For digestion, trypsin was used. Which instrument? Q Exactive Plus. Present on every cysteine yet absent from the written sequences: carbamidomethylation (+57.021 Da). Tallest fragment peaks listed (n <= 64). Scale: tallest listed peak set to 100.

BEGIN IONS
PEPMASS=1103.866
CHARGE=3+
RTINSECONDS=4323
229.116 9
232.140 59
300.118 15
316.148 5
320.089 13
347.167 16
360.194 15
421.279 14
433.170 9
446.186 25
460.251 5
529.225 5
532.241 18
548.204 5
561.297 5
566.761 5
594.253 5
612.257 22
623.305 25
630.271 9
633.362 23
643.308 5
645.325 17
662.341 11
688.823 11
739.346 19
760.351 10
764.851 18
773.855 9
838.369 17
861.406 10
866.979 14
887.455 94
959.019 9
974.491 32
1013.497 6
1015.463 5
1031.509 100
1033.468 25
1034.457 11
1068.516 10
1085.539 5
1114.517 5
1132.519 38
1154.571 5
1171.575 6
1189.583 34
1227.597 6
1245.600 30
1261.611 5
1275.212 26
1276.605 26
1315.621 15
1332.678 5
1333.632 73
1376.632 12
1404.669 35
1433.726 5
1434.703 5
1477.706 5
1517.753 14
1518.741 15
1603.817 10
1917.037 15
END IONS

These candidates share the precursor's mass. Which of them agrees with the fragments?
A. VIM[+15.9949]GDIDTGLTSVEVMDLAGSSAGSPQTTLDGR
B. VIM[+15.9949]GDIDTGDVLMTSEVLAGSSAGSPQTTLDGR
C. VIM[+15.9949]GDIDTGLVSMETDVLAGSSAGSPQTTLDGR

Choice B (VIM[+15.9949]GDIDTGDVLMTSEVLAGSSAGSPQTTLDGR).

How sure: firm, 99%
Assigned peaks: 1031.509 [y10] | 887.455 [y8] | 1333.632 [y14] | 232.140 [y2] | 1132.519 [b11] | 1404.669 [y15] | 1189.583 [y12] | 974.491 [y9] | 1245.600 [b12] | 1276.605 [y13] | 532.241 [b5] | 645.325 [b6] | 347.167 [y3] | 1315.621 [y14-H2O] | 360.194 [b3] | 1517.753 [y16] | 320.089 [int M[+15.9949]GD] | 1376.632 [b13] | 662.341 [y6] | 861.406 [b8] | 760.351 [b7] | 1068.516 [b11-CH4SO] | 229.116 [int DI] | 1013.497 [y10-H2O] | 1171.575 [y12-H2O] | 1227.597 [b12-H2O] | 1477.706 [b14] | 1114.517 [b11-H2O] | 460.251 [y4] | 316.148 [int SEV] | 561.297 [y5]